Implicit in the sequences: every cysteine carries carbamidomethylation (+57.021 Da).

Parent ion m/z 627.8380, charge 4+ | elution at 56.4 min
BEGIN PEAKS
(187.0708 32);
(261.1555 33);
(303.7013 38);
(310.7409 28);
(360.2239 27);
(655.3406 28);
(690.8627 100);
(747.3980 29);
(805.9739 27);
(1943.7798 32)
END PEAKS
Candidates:
  DALTAPLFWIATNAGHEGAVIVNK (0.90)
Mass error: +2.2 ppm
Intensity explained: 67%
Bonds covered: 6 of 23
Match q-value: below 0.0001
From protein: Chaperonin GroEL (groEL, A0A9R0U687)
Residues: 443-466
Protein's organism: Amycolatopsis mediterranei
Measured neutral mass: 2507.323 Da
Order not shown by the fragments: D1-A2, L3-W9, T12-I21, N23-K24
Assigned peaks: 690.86 is y14^2; 261.16 is y2; 187.07 is b2; 747.40 is y15^2; 655.34 is y13^2; 360.22 is y3

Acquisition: Source organism: Amycolatopsis mediterranei S699. The sample: material: cells. Proteins were digested with trypsin. The mass spectrometer was Q Exactive.